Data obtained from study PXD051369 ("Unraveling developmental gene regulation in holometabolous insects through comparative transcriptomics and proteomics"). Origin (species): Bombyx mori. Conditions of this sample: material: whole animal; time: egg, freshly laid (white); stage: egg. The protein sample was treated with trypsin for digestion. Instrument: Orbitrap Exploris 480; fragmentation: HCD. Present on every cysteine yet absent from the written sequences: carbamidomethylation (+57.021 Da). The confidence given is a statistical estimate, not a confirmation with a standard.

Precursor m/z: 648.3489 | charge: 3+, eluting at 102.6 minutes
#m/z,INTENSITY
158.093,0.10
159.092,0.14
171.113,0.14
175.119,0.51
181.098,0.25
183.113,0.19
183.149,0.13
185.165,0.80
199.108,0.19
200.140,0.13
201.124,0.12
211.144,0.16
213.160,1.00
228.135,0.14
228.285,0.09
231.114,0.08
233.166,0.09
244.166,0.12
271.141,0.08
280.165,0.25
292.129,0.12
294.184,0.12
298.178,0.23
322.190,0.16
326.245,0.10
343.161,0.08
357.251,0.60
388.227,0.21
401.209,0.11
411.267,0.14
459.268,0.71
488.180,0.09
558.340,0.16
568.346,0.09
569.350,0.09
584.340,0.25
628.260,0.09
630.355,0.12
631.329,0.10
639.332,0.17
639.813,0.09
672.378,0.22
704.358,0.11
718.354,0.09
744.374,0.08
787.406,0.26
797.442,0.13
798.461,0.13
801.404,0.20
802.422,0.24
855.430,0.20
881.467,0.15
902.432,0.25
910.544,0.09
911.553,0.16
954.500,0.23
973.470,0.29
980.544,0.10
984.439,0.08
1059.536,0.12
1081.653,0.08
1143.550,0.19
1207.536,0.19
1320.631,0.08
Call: VLLPTVLSM(+15.99)ADDNVANVR
Confidence: almost certain, 99%
Other possibilities: nothing close
Modifications: oxidation on M9
Elemental formula: C83H143N23O28S
Precursor mass error: +2.8 ppm
Intensity explained: 44%
Bond coverage: 12 of 17
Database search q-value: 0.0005
Residues whose order the peaks leave open: V1-L2, P4-V6, S8-M9, N16-V17
Matched peaks: y1-NH3 158.093; y1 175.119; a2 185.165; b2 213.160; internal PTV-H2O 280.165; internal PTV 298.178; b3 326.245; y3 388.227; y4 459.268; y5 558.340; y6 672.378; y7 787.406; y8 902.432; y9 973.470; y11 1207.536; y12 1320.631